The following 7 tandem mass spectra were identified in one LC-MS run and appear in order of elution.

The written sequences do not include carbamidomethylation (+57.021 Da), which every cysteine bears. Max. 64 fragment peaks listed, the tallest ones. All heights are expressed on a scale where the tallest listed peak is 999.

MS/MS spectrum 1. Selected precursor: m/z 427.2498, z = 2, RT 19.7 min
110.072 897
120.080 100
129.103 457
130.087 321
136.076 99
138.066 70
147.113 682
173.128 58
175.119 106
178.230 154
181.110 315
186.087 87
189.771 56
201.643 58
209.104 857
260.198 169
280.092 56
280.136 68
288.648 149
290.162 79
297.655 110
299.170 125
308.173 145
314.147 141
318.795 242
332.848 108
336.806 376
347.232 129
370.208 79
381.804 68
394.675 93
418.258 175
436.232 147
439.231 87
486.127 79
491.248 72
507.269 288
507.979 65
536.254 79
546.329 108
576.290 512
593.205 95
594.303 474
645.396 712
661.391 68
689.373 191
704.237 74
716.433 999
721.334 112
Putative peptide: HAVQASIK - 0.99
Mods: none; Calculated mass: 852.4818 Da; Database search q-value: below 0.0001
Peaks accounted for:
110.072 897 immonium H
120.080 100 unassigned
129.103 457 y1-H2O
130.087 321 y1-NH3
136.076 99 unassigned
138.066 70 unassigned
147.113 682 y1
173.128 58 unassigned
175.119 106 unassigned
178.230 154 unassigned
181.110 315 a2
186.087 87 unassigned
189.771 56 unassigned
201.643 58 unassigned
209.104 857 b2
260.198 169 y2
280.092 56 unassigned
280.136 68 unassigned
288.648 149 b6-H2O^2
290.162 79 b3-H2O
297.655 110 b6^2
299.170 125 unassigned
308.173 145 b3
314.147 141 unassigned
318.795 242 unassigned
332.848 108 unassigned
336.806 376 unassigned
347.232 129 y3
370.208 79 internal AVQA
381.804 68 unassigned
394.675 93 unassigned
418.258 175 unassigned
436.232 147 b4
439.231 87 unassigned
486.127 79 unassigned
491.248 72 unassigned
507.269 288 b5
507.979 65 unassigned
536.254 79 unassigned
546.329 108 y5
576.290 512 b6-H2O
593.205 95 unassigned
594.303 474 b6
645.396 712 y6
661.391 68 unassigned
689.373 191 b7-H2O
704.237 74 unassigned
716.433 999 y7
721.334 112 unassigned

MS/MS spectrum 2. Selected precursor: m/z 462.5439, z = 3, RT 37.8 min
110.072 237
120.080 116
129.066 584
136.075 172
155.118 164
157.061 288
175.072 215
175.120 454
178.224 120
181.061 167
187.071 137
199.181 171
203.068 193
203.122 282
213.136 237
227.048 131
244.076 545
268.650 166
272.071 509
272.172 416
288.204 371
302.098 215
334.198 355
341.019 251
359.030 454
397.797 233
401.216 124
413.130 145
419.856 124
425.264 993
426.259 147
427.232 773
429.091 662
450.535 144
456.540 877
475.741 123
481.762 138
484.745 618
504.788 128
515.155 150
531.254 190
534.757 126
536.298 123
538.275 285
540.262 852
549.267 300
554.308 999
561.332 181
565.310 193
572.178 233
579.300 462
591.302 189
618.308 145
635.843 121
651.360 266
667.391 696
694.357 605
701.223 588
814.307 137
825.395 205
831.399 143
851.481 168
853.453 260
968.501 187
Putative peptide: QCEDGELEHLR - 0.99
Mods: only the fixed ones; Calculated mass: 1384.6041 Da; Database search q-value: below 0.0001
Peaks accounted for:
110.072 237 immonium H
120.080 116 unassigned
129.066 584 unassigned
136.075 172 unassigned
155.118 164 unassigned
157.061 288 unassigned
175.072 215 unassigned
175.120 454 y1
178.224 120 unassigned
181.061 167 unassigned
187.071 137 internal GE
199.181 171 unassigned
203.068 193 unassigned
203.122 282 unassigned
213.136 237 y3^2
227.048 131 unassigned
244.076 545 unassigned
268.650 166 y4-H2O^2
272.071 509 b2-NH3
272.172 416 unassigned
288.204 371 y2
302.098 215 internal EDG
334.198 355 y5^2
341.019 251 unassigned
359.030 454 unassigned
397.797 233 unassigned
401.216 124 unassigned
413.130 145 unassigned
419.856 124 y10^3
425.264 993 y3
426.259 147 unassigned
427.232 773 y7^2
429.091 662 unassigned
450.535 144 unassigned
456.540 877 precursor-H2O^3
475.741 123 y8-H2O^2
481.762 138 unassigned
484.745 618 y8^2
504.788 128 unassigned
515.155 150 b4-H2O
531.254 190 unassigned
534.757 126 unassigned
536.298 123 y4-H2O
538.275 285 unassigned
540.262 852 y9-H2O^2
549.267 300 y9^2
554.308 999 y4
561.332 181 unassigned
565.310 193 unassigned
572.178 233 b5-H2O
579.300 462 unassigned
591.302 189 unassigned
618.308 145 unassigned
635.843 121 unassigned
651.360 266 unassigned
667.391 696 y5
694.357 605 unassigned
701.223 588 b6-H2O
814.307 137 b7-H2O
825.395 205 unassigned
831.399 143 unassigned
851.481 168 unassigned
853.453 260 y7
968.501 187 unassigned
Likely interfering peptide: SDSDQSLLHEPR [z=3] - b2 203.068; y2 272.172; y3 401.216; y4 538.275; y5 651.360; y7 851.481

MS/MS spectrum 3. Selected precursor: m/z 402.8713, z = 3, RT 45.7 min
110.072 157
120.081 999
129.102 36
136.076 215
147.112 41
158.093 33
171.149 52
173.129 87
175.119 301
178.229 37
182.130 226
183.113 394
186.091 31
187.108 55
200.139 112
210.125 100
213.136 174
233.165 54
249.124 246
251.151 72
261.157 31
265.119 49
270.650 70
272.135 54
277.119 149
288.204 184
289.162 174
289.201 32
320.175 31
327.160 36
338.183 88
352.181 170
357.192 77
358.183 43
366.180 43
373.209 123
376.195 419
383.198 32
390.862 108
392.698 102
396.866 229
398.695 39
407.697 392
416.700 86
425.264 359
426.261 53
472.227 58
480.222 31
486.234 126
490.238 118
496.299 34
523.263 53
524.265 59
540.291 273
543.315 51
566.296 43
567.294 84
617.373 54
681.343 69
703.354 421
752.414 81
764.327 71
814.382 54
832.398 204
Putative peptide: QVFEYDHIR - 0.99
Mods: none; Calculated mass: 1205.5829 Da; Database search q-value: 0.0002
Peaks accounted for:
110.072 157 immonium H
120.081 999 immonium F
129.102 36 unassigned
136.076 215 immonium Y
147.112 41 unassigned
158.093 33 y1-NH3
171.149 52 unassigned
173.129 87 unassigned
175.119 301 y1
178.229 37 unassigned
182.130 226 unassigned
183.113 394 unassigned
186.091 31 unassigned
187.108 55 unassigned
200.139 112 a2
210.125 100 b2-H2O
213.136 174 y3^2
233.165 54 unassigned
249.124 246 internal FE-CO
251.151 72 internal HI
261.157 31 unassigned
265.119 49 unassigned
270.650 70 y4^2
272.135 54 unassigned
277.119 149 internal FE
288.204 184 y2
289.162 174 unassigned
289.201 32 unassigned
320.175 31 unassigned
327.160 36 y7^3
338.183 88 unassigned
352.181 170 y5^2
357.192 77 b3-H2O
358.183 43 unassigned
366.180 43 internal DHI
373.209 123 unassigned
376.195 419 unassigned
383.198 32 unassigned
390.862 108 unassigned
392.698 102 unassigned
396.866 229 precursor-H2O^3
398.695 39 unassigned
407.697 392 y6-H2O^2
416.700 86 y6^2
425.264 359 y3
426.261 53 unassigned
472.227 58 unassigned
480.222 31 unassigned
486.234 126 b4-H2O
490.238 118 y7^2
496.299 34 unassigned
523.263 53 y4-NH3
524.265 59 unassigned
540.291 273 y4
543.315 51 unassigned
566.296 43 unassigned
567.294 84 unassigned
617.373 54 unassigned
681.343 69 unassigned
703.354 421 y5
752.414 81 unassigned
764.327 71 b6-H2O
814.382 54 y6-H2O
832.398 204 y6

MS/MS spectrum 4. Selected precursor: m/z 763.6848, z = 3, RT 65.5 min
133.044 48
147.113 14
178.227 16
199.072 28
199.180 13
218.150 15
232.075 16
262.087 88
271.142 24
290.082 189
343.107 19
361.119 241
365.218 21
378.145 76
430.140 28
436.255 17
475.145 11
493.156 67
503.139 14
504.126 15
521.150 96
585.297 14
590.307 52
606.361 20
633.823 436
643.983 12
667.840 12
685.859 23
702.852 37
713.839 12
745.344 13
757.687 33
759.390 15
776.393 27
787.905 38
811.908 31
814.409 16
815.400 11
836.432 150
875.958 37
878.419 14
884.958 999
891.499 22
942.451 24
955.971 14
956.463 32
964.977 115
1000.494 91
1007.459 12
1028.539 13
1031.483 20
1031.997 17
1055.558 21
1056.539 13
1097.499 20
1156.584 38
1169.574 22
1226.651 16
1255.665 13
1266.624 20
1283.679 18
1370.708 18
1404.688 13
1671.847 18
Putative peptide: CEACPPGFSGPTHEGVGLAFAK - 0.99
Mods: only the fixed ones; Calculated mass: 2288.0354 Da; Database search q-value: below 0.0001
Peaks accounted for:
133.044 48 a1
147.113 14 y1
178.227 16 unassigned
199.072 28 unassigned
199.180 13 unassigned
218.150 15 y2
232.075 16 internal AC
262.087 88 a2
271.142 24 unassigned
290.082 189 b2
343.107 19 b3-H2O
361.119 241 b3
365.218 21 y3
378.145 76 unassigned
430.140 28 unassigned
436.255 17 y4
475.145 11 unassigned
493.156 67 a4
503.139 14 b4-H2O
504.126 15 unassigned
521.150 96 b4
585.297 14 unassigned
590.307 52 unassigned
606.361 20 y6
633.823 436 y13-NH3^2
643.983 12 unassigned
667.840 12 unassigned
685.859 23 y14^2
702.852 37 unassigned
713.839 12 unassigned
745.344 13 unassigned
757.687 33 precursor-H2O^3
759.390 15 y15^2
776.393 27 unassigned
787.905 38 y16^2
811.908 31 unassigned
814.409 16 unassigned
815.400 11 unassigned
836.432 150 y17^2
875.958 37 y18-H2O^2
878.419 14 unassigned
884.958 999 y18^2
891.499 22 y9
942.451 24 unassigned
955.971 14 y19-H2O^2
956.463 32 y19-NH3^2
964.977 115 y19^2
1000.494 91 y20^2
1007.459 12 unassigned
1028.539 13 y10
1031.483 20 unassigned
1031.997 17 unassigned
1055.558 21 unassigned
1056.539 13 unassigned
1097.499 20 unassigned
1156.584 38 unassigned
1169.574 22 unassigned
1226.651 16 y12
1255.665 13 unassigned
1266.624 20 unassigned
1283.679 18 y13
1370.708 18 y14
1404.688 13 unassigned
1671.847 18 y17

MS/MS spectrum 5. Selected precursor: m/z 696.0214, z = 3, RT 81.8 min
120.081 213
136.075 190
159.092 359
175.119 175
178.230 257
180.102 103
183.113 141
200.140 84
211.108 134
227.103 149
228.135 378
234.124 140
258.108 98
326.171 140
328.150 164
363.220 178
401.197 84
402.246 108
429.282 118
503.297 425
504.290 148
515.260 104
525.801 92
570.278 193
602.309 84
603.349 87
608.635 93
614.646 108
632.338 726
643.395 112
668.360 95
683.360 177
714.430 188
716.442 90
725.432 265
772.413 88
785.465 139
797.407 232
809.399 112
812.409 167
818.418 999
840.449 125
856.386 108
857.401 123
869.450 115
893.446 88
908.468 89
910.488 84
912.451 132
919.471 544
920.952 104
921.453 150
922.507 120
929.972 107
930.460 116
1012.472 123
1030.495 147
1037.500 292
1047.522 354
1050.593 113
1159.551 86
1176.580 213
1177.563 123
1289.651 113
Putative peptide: LNPETLELEQTWETNIR - 0.99
Mods: none; Calculated mass: 2085.0378 Da; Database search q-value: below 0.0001
Peaks accounted for:
120.081 213 unassigned
136.075 190 unassigned
159.092 359 immonium W
175.119 175 y1
178.230 257 unassigned
180.102 103 unassigned
183.113 141 unassigned
200.140 84 a2
211.108 134 b2-NH3
227.103 149 internal PE
228.135 378 b2
234.124 140 unassigned
258.108 98 internal EQ
326.171 140 unassigned
328.150 164 internal PET
363.220 178 unassigned
401.197 84 y6-NH3^2
402.246 108 y3
429.282 118 unassigned
503.297 425 y4
504.290 148 unassigned
515.260 104 y8-H2O^2
525.801 92 unassigned
570.278 193 internal PETLE
602.309 84 unassigned
603.349 87 unassigned
608.635 93 unassigned
614.646 108 unassigned
632.338 726 y5
643.395 112 unassigned
668.360 95 b6
683.360 177 internal PETLEL
714.430 188 unassigned
716.442 90 unassigned
725.432 265 unassigned
772.413 88 unassigned
785.465 139 unassigned
797.407 232 b7
809.399 112 unassigned
812.409 167 unassigned
818.418 999 y6
840.449 125 unassigned
856.386 108 unassigned
857.401 123 unassigned
869.450 115 unassigned
893.446 88 b8-NH3
908.468 89 unassigned
910.488 84 b8
912.451 132 unassigned
919.471 544 y7
920.952 104 y15-H2O^2
921.453 150 y15-NH3^2
922.507 120 unassigned
929.972 107 y15^2
930.460 116 unassigned
1012.472 123 unassigned
1030.495 147 y8-NH3
1037.500 292 unassigned
1047.522 354 y8
1050.593 113 unassigned
1159.551 86 y9-NH3
1176.580 213 y9
1177.563 123 unassigned
1289.651 113 y10

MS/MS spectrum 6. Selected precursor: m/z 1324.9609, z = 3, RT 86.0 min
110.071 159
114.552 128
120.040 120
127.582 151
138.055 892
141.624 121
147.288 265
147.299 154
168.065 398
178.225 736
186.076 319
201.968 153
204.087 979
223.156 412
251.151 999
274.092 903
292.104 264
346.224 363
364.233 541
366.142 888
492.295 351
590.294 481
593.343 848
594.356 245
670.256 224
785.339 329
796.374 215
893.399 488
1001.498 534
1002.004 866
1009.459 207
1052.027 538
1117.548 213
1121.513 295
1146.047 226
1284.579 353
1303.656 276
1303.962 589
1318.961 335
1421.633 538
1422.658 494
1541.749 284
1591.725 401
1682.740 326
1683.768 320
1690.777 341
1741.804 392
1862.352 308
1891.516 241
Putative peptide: HLIQTPSGCGEQNM(+15.99)IGMTPTVIAVHYLDSTDQWEK - 0.90
Mods: oxidation on M14; Calculated mass: 3971.8492 Da; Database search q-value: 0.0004; Protein's organism: Bos taurus
Peaks accounted for:
110.071 159 immonium H
114.552 128 unassigned
120.040 120 unassigned
127.582 151 unassigned
138.055 892 unassigned
141.624 121 unassigned
147.288 265 unassigned
147.299 154 unassigned
168.065 398 unassigned
178.225 736 unassigned
186.076 319 unassigned
201.968 153 unassigned
204.087 979 unassigned
223.156 412 a2
251.151 999 b2
274.092 903 unassigned
292.104 264 unassigned
346.224 363 b3-H2O
364.233 541 b3
366.142 888 unassigned
492.295 351 b4
590.294 481 y4
593.343 848 b5
594.356 245 unassigned
670.256 224 unassigned
785.339 329 b14^2
796.374 215 y13^2
893.399 488 y7
1001.498 534 y17^2
1002.004 866 y17^2 13C
1009.459 207 unassigned
1052.027 538 y18^2
1117.548 213 y19^2
1121.513 295 y9
1146.047 226 y20^2
1284.579 353 y10
1303.656 276 unassigned
1303.962 589 unassigned
1318.961 335 precursor-H2O^3
1421.633 538 y11
1422.658 494 b13
1541.749 284 unassigned
1591.725 401 y13
1682.740 326 b15
1683.768 320 b31-NH3^2
1690.777 341 y30^2
1741.804 392 unassigned
1862.352 308 unassigned
1891.516 241 unassigned

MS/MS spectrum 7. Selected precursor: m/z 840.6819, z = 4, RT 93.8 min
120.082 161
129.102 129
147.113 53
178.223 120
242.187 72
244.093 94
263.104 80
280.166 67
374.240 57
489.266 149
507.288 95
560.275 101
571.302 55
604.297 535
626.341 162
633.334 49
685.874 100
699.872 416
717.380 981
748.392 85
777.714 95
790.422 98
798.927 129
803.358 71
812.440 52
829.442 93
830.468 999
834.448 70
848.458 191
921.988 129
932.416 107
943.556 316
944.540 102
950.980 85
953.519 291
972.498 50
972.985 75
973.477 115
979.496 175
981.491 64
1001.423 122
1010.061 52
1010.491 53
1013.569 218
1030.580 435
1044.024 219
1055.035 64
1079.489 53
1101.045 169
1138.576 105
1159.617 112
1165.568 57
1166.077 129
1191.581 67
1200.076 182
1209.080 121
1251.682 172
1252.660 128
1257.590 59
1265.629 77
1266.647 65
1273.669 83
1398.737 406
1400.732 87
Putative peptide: LKDVDKEFYLFPTVFDENESLLLDDNIK - 0.99
Mods: none; Calculated mass: 3358.6861 Da; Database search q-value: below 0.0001
Peaks accounted for:
120.082 161 immonium F
129.102 129 y1-H2O
147.113 53 y1
178.223 120 unassigned
242.187 72 b2
244.093 94 internal EN
263.104 80 internal FD
280.166 67 unassigned
374.240 57 y3
489.266 149 y4
507.288 95 y9-NH3^2
560.275 101 internal PTVFD
571.302 55 b5
604.297 535 y5
626.341 162 b10^2
633.334 49 unassigned
685.874 100 unassigned
699.872 416 b11^2
717.380 981 y6
748.392 85 b12^2
777.714 95 unassigned
790.422 98 unassigned
798.927 129 b13^2
803.358 71 unassigned
812.440 52 y7-H2O
829.442 93 unassigned
830.468 999 y7
834.448 70 unassigned
848.458 191 b14^2
921.988 129 b15^2
932.416 107 unassigned
943.556 316 y8
944.540 102 unassigned
950.980 85 unassigned
953.519 291 unassigned
972.498 50 y17-H2O^2
972.985 75 y17-NH3^2
973.477 115 unassigned
979.496 175 b16^2
981.491 64 y17^2
1001.423 122 unassigned
1010.061 52 unassigned
1010.491 53 unassigned
1013.569 218 y9-NH3
1030.580 435 y9
1044.024 219 b17^2
1055.035 64 y18^2
1079.489 53 unassigned
1101.045 169 b18^2
1138.576 105 b9
1159.617 112 y10
1165.568 57 b19^2
1166.077 129 b19^2 13C
1191.581 67 unassigned
1200.076 182 b20-H2O^2
1209.080 121 b20^2
1251.682 172 b10
1252.660 128 unassigned
1257.590 59 unassigned
1265.629 77 b21^2
1266.647 65 y21^2
1273.669 83 y11
1398.737 406 b11
1400.732 87 unassigned

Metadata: Proteins were proteolysed with trypsin. Fragmentation by HCD; spectra measured on Orbitrap Fusion Lumos.